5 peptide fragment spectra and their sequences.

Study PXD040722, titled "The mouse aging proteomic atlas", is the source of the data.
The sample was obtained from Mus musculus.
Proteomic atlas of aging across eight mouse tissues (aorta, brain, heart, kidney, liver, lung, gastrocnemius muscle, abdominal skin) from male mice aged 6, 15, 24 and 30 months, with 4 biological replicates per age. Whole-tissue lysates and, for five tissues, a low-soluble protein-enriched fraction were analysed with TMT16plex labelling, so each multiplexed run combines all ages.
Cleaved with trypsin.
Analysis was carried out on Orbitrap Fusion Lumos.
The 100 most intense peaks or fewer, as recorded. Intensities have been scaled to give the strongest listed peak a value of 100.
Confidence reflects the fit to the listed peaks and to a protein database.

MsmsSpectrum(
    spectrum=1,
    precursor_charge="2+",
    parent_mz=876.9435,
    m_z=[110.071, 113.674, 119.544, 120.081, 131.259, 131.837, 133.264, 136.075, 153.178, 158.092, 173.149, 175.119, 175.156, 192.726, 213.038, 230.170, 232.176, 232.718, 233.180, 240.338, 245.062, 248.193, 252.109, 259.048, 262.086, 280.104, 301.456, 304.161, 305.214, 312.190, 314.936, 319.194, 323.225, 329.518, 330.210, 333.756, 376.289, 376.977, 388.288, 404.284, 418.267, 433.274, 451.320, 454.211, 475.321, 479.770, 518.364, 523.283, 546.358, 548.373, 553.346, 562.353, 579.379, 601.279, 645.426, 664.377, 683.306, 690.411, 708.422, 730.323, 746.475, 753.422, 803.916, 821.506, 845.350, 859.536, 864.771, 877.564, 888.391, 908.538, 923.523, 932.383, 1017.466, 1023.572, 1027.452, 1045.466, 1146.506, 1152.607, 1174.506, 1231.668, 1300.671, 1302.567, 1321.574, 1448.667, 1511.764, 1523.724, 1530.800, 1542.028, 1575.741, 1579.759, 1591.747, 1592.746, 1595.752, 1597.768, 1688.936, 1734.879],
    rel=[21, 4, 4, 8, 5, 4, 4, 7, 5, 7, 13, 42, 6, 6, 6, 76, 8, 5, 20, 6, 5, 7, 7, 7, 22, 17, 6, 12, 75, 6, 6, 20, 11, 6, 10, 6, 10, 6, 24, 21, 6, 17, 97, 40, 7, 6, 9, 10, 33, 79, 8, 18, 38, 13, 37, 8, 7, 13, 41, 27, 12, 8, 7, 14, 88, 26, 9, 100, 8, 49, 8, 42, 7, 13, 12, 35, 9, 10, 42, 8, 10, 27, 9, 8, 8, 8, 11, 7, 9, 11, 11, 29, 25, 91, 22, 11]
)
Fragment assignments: y1 +K[+304.2071] 451.32 | y2 +Q 579.38 | y3 +E 708.42 | y4 +L 821.51 | y5 +S 908.54 | y6 +D 1023.57 | y7 +E 1152.61 | b1 +[+304.2071]-C[+45.9877] 454.21 | b2 +F 601.28 | b3 +E 730.32 | b4 +D 845.35 | b5 +S 932.38 | b6 +L 1045.47 | b7 +E 1174.51 | b8 +Q 1302.57 | y2-NH3 562.35 | y3-H2O 690.41 | b6-H2O 1027.45 | a6 1017.47 | a7 1146.51 | imm F 120.08 | cleaved tag 305.21
Shortlist:
* [+304.2071]-C[+45.9877]FEDSLEQK[+304.2071] (0.90)

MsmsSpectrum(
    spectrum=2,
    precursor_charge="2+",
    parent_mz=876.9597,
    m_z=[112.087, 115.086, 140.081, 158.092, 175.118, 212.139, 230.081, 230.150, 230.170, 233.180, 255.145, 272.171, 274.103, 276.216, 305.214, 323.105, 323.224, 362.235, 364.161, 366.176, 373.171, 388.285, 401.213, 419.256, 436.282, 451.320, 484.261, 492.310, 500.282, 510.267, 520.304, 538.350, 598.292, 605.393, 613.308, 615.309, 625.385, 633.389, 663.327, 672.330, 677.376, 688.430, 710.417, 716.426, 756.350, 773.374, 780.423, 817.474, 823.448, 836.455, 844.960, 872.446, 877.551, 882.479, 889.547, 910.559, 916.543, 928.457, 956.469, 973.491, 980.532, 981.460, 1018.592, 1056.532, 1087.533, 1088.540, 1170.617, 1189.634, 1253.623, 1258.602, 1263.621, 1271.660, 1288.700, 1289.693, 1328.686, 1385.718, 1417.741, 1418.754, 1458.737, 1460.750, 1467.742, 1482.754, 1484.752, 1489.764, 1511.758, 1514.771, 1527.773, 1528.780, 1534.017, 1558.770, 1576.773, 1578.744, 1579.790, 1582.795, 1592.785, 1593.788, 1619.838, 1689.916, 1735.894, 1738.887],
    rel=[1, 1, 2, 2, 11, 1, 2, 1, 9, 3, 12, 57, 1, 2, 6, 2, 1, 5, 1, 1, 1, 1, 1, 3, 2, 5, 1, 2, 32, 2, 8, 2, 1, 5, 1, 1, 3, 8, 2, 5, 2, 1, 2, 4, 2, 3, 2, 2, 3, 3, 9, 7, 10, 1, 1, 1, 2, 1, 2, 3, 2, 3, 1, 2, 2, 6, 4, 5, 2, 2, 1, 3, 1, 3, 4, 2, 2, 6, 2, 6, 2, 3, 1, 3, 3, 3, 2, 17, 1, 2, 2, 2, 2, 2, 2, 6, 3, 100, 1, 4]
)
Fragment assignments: y1 +R 175.12 | y2 +P 272.17 | y3 +E 401.21 | y4 +V 500.28 | y5 +D 615.31 | y6 +G 672.33 | y7 +T 773.37 | y8 +V 872.45 | y9 +T 973.49 | b1 +[+304.2071]-G 362.24 | b2 +G 419.26 | b3 +T 520.30 | b4 +L 633.39 | b5 +M[+15.9949] 780.42 | b7 +TV 980.53 | b10 +TGD 1253.62 | y1-NH3 158.09 | y2-NH3 255.15 | y7-NH3 756.35 | y9-NH3 956.47 | y10-CH4SO 1056.53 | b5-CH4SO 716.43 | b6-CH4SO 817.47 | b7-CH4SO 916.54 | b10-CH4SO 1189.63 | b11-CH4SO 1288.70 | b12-CH4SO 1417.74 | a3 492.31 | a4 605.39 | precursor-CH4SO++ 844.96 | TGD internal 274.10 | VTGD internal 373.17 | imm R-NH3 112.09 | cleaved tag 305.21
Shortlist:
* [+304.2071]-GGTLM[+15.9949]TVTGDVEPR (0.99)

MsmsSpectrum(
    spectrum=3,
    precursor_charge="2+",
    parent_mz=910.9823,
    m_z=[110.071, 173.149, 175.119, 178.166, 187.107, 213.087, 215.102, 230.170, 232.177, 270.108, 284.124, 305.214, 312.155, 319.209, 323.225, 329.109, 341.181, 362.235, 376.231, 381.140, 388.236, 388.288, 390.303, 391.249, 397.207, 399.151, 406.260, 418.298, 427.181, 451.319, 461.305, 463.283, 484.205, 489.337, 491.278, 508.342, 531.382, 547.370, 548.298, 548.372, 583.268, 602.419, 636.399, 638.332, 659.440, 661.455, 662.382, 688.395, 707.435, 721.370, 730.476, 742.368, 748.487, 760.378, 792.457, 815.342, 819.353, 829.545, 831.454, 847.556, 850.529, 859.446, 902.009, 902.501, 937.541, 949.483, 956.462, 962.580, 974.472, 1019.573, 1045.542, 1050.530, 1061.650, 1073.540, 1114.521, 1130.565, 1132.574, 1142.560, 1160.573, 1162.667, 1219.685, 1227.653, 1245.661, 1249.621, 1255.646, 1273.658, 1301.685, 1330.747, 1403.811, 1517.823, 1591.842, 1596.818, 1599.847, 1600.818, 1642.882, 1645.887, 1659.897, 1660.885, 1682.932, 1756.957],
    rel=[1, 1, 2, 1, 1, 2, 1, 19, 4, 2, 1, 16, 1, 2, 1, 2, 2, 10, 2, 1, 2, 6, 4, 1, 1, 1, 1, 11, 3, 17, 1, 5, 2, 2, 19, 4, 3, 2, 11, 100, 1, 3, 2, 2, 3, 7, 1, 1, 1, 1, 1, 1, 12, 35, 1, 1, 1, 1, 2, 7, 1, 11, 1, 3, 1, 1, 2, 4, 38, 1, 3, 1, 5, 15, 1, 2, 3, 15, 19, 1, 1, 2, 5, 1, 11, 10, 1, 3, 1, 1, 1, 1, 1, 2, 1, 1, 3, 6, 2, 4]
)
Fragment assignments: y1 +K[+304.2071] 451.32 | y2 +G 508.34 | y3 +Q 636.40 | y4 +A 707.44 | b1 +[+304.2071]-L 418.30 | b2 +A 489.34 | b3 +C[+45.9877] 638.33 | b7 1114.52 | y7-NH3 1019.57 | b4-CH4SO 721.37 | b6-CH4SO 949.48 | b7-CH4SO 1050.53 | b9-CH4SO 1249.62 | a1 390.30 | cleaved tag 305.21
Shortlist:
* [+304.2071]-LAC[+45.9877]M[+15.9949]VETAQGK[+304.2071] (0.90)

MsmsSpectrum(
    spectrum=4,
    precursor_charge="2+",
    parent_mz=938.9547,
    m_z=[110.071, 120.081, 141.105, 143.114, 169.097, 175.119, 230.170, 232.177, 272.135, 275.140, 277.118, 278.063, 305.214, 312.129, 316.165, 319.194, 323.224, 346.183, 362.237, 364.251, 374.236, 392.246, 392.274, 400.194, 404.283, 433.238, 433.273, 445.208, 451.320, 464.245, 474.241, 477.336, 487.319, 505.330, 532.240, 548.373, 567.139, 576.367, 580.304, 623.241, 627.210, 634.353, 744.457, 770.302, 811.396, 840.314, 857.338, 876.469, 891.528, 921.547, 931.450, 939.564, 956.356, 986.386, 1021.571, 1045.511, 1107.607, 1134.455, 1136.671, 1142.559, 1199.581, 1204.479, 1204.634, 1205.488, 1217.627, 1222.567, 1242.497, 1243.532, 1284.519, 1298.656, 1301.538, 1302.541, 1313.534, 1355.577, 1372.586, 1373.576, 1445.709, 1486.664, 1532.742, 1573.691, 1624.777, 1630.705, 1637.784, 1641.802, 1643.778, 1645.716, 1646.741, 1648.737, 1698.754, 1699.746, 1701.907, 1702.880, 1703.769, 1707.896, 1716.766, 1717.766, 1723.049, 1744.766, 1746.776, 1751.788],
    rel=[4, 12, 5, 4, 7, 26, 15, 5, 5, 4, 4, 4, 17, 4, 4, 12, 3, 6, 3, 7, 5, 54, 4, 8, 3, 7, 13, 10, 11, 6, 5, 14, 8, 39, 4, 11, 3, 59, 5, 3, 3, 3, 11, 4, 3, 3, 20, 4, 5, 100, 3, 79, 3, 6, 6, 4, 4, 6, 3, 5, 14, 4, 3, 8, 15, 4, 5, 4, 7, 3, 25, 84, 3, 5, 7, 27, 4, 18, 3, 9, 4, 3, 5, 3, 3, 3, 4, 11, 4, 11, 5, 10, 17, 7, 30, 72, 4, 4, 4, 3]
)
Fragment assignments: y1 +R 175.12 | y3 +GN 346.18 | y4 +Q 474.24 | y5 +C[+45.9877] 623.24 | y6 +F 770.30 | y7 +S 857.34 | y8 +E 986.39 | y10 +AF 1204.48 | y11 +P 1301.54 | y12 +A 1372.59 | b1 +[+304.2071]-S 392.25 | b2 +L 505.33 | b3 +A 576.37 | b5 +PA 744.46 | b6 +F 891.53 | b8 +ES 1107.61 | y2-NH3 272.14 | y7-NH3 840.31 | y11-NH3 1284.52 | b2-H2O 487.32 | a1 364.25 | a2 477.34 | a3 548.37 | PAF internal 316.17 | PAFE internal 445.21 | PAFES internal 532.24 | imm F 120.08 | cleaved tag 305.21
Shortlist:
* [+304.2071]-SLAPAFESFC[+45.9877]QGNR (0.90)

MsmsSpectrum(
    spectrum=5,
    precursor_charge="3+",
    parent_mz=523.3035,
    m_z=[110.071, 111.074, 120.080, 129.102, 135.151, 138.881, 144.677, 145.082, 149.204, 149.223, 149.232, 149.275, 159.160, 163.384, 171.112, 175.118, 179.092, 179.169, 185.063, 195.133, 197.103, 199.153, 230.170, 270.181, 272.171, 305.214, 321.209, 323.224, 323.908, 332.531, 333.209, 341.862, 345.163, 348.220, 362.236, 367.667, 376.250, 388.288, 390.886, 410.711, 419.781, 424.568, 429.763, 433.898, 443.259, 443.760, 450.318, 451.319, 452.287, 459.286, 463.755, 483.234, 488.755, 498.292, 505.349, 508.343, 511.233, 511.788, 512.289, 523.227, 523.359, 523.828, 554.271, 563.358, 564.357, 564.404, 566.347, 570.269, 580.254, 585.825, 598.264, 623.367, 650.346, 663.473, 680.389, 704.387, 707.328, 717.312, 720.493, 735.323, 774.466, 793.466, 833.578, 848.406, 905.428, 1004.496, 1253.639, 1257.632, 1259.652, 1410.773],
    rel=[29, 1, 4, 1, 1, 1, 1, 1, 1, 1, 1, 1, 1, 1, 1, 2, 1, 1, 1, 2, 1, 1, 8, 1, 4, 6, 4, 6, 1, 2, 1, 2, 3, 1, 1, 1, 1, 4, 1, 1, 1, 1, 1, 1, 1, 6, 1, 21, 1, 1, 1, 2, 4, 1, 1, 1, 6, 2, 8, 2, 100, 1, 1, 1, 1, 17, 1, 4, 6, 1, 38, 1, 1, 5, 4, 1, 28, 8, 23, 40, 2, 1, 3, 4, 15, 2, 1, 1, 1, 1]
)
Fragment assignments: y1 +K[+304.2071] 451.32 | y2 +L 564.40 | y3 +V 663.47 | y4 +G 720.49 | y5 +I 833.58 | b1 +[+304.2071]-G 362.24 | b2 +C[+45.9877] 511.23 | b3 +S 598.26 | b4 +H 735.32 | b5 +I 848.41 | b6 +G 905.43 | b7 +V 1004.50 | b3-H2O 580.25 | b4-H2O 717.31 | a2 483.23 | a3 570.27 | a4 707.33 | IG internal 171.11 | IGV internal 270.18 | imm H 110.07 | cleaved tag 305.21 | tag reporter 135.15 | imm H isotope 111.07
Shortlist:
* [+304.2071]-GC[+45.9877]SHIGVLK[+304.2071] (0.90)